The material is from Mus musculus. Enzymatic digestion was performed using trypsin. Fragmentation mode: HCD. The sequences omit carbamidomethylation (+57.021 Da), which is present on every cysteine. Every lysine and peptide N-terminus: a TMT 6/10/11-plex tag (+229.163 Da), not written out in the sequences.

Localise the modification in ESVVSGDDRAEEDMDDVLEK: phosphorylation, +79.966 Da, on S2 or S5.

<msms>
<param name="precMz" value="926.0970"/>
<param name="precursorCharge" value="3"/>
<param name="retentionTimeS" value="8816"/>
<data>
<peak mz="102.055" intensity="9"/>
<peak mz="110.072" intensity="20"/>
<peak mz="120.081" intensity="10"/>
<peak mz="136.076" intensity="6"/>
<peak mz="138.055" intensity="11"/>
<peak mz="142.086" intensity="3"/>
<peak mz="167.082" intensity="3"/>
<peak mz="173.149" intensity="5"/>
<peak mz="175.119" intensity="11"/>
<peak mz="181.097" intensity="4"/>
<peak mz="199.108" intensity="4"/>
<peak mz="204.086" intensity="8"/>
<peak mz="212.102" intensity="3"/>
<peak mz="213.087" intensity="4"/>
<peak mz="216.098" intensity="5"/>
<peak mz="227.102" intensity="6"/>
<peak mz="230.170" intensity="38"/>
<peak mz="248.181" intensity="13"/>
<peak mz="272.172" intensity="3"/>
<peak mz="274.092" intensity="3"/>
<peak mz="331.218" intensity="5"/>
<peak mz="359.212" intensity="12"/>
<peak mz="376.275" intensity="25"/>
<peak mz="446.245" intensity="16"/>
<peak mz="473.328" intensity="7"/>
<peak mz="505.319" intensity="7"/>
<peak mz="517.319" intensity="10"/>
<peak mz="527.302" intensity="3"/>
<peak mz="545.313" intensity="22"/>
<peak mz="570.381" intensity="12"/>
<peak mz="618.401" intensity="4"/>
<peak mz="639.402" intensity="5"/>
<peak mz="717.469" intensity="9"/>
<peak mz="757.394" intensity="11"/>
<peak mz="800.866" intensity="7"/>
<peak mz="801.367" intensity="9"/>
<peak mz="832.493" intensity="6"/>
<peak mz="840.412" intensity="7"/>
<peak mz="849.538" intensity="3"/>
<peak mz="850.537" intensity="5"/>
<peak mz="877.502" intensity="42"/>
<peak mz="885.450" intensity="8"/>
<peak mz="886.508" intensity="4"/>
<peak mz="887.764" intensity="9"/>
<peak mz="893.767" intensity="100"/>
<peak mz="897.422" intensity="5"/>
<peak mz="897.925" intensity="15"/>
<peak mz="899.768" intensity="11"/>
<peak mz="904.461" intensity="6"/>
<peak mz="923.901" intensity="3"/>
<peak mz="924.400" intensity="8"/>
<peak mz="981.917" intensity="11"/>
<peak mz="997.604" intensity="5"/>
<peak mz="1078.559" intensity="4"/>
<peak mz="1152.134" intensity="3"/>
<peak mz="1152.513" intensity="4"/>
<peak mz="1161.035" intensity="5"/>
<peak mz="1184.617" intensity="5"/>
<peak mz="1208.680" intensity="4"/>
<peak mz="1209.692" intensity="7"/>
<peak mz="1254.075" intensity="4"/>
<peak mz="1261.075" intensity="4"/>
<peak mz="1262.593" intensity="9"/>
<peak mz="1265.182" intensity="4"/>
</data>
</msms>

It sits on S5: ESVVS(ph)GDDRAEEDMDDVLEK. Putting the modification on S5 matches b2 at 446.245 and b3 at 545.313; putting it on S2 does not.

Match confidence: 0.99
Peak labels:
- 230.170: cleaved tag
- 376.275: y1
- 545.313: b3
- 446.245: b2
- 359.212: b1
- 517.319: a3
- 717.469: y4
- 801.367: b13-H3PO4++ isotope
- 102.055: immonium E
- 885.450: b7-H3PO4
- 505.319: y2
- 800.866: b13-H3PO4++
- 832.493: y5
- 897.422: y13++
- 331.218: a1
- 1078.559: y7
- 618.401: y3
- 527.302: b3-H2O
- 923.901: b15-H3PO4++